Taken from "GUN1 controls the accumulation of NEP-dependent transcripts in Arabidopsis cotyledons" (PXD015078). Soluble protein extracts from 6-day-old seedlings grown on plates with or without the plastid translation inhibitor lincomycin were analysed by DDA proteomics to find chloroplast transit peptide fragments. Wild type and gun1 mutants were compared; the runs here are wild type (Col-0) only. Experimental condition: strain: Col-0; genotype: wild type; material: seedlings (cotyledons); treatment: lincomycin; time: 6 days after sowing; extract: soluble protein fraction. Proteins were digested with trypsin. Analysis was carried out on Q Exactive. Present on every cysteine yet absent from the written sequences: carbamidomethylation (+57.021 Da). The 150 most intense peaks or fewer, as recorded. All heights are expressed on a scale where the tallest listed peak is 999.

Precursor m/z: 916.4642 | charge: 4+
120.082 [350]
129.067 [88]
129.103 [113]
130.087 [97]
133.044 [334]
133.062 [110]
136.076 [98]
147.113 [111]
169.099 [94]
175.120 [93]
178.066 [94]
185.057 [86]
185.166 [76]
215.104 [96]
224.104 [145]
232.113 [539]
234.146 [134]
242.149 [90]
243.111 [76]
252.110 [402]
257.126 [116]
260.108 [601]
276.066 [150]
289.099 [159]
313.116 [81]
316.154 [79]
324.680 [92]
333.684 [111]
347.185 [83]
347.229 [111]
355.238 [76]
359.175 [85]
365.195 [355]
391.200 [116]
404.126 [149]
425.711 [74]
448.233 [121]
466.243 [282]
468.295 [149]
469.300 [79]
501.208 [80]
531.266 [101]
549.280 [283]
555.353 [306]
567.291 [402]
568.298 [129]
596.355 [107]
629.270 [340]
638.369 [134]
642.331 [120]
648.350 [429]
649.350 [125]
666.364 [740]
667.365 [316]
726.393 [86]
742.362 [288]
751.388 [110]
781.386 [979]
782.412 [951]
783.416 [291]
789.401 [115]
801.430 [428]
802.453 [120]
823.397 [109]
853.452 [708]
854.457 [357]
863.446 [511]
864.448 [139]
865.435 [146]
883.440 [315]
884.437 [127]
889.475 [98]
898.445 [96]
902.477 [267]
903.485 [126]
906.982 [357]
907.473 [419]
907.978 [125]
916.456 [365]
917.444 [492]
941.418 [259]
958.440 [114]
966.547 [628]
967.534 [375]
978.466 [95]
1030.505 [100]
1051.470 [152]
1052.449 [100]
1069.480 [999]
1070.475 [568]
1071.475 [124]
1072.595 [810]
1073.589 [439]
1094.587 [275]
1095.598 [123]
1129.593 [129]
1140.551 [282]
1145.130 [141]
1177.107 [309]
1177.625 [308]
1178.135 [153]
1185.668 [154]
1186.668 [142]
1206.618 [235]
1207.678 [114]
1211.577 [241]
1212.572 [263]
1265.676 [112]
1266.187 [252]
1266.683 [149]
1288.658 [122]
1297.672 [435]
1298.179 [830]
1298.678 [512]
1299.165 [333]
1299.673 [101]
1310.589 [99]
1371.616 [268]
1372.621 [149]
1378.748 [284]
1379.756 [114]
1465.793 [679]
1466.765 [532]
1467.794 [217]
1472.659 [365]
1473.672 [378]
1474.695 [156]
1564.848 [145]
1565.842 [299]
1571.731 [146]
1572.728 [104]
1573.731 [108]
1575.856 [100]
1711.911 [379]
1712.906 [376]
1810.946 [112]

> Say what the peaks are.
120.082 is imm. F, 129.067 is internal AG, 129.103 is y1-H2O, 130.087 is y1-NH3, 133.044 is imm. C(cam), 147.113 is y1, 169.099 is internal PA, 215.104 is internal VD, 242.149 is internal LQ, 252.110 is b2, 276.066 is internal DC, 289.099 is internal CQ, 316.154 is internal TVD, 324.680 is b6-H2O 2+, 333.684 is b6 2+, 347.185 is b3-H2O, 355.238 is internal LQL, 365.195 is b3, 391.200 is b7 2+, 404.126 is internal DCQ, 448.233 is b4-H2O, 466.243 is b4, 468.295 is y4, 469.300 is y4 iso1, 549.280 is b5-H2O, 567.291 is b5, 568.298 is b5 iso1, 596.355 is y5, 638.369 is a6, 648.350 is b6-H2O, 649.350 is b6-H2O iso1, 666.364 is b6, 667.365 is b6 iso1, 781.386 is b7, 782.412 is y7, 783.416 is y7 iso1, 853.452 is y8, 854.457 is y8 iso1, 865.435 is y26 3+, 916.456 is p 4+, 941.418 is b8, 966.547 is y9, 1051.470 is b9-H2O, 1052.449 is b9-NH3, 1069.480 is b9, 1070.475 is b9 iso1, 1071.475 is b9 iso2, 1094.587 is y10, 1095.598 is y10 iso1, 1145.130 is y23-CH4SO 2+, 1177.107 is y23 2+, 1207.678 is y11, 1265.676 is y26-CH4SO 2+, 1266.187 is y26-CH4SO 2+ iso1, 1266.683 is y26-CH4SO 2+ iso2, 1288.658 is y26-H2O 2+, 1297.672 is y26 2+, 1298.179 is y26 2+ iso1, 1298.678 is y26 2+ iso2, 1310.589 is b12, 1378.748 is y13, 1379.756 is y13 iso1, 1465.793 is y14, 1564.848 is y15, 1711.911 is y16, 1712.906 is y16 iso1, 1810.946 is y17

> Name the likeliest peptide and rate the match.
HNITTVDCQPSGPAGGM[Oxidation]LVFVSGNLQLAGEQHALK [99%]